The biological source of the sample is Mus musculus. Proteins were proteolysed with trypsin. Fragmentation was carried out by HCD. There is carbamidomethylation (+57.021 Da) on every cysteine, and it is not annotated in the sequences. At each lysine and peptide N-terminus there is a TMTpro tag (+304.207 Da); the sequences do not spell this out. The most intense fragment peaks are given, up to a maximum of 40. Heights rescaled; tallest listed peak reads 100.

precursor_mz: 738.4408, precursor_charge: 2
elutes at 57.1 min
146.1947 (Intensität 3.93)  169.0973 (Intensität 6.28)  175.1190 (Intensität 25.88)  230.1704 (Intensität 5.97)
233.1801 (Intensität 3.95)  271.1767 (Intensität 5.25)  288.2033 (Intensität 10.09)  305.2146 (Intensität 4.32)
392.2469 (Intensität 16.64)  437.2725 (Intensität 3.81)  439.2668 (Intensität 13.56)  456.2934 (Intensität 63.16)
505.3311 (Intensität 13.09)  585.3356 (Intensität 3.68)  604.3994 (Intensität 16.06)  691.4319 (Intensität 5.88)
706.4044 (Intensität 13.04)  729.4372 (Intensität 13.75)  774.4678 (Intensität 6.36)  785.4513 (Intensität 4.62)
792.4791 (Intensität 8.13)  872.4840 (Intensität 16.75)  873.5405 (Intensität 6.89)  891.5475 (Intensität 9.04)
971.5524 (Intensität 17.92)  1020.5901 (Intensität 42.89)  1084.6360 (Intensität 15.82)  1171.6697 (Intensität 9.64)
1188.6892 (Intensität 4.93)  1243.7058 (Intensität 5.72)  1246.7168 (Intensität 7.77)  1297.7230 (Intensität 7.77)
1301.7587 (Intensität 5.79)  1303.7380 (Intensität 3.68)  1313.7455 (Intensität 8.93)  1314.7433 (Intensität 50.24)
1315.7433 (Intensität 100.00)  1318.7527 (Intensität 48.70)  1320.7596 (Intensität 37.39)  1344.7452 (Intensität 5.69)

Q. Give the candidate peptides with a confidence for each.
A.
#1 SIVSTVEPALR 99%

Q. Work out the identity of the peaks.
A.
169.0973 → int PA
175.1190 → y(1)+
271.1767 → y(2)-NH3+
288.2033 → y(2)+
305.2146 → intact tag
392.2469 → b(1)+
439.2668 → y(4)-NH3+
456.2934 → y(4)+
505.3311 → b(2)+
585.3356 → y(5)+
604.3994 → b(3)+
691.4319 → b(4)+
729.4372 → parent-H2O++
774.4678 → b(5)-H2O+
785.4513 → y(7)+
792.4791 → b(5)+
872.4840 → y(8)+
873.5405 → b(6)-H2O+
891.5475 → b(6)+
971.5524 → y(9)+
1020.5901 → b(7)+
1084.6360 → y(10)+
1188.6892 → b(9)+
1301.7587 → b(10)+

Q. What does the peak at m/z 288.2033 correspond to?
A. The peak at m/z 288.2033 is the ion y(2)+, which here means the last 2 residues (LR), charge 1+.

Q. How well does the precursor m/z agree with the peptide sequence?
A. Theoretical m/z 738.4413; mass error -0.6 ppm.

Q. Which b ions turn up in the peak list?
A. b1, b2, b3, b4, b5, b6, b7, b9 and b10.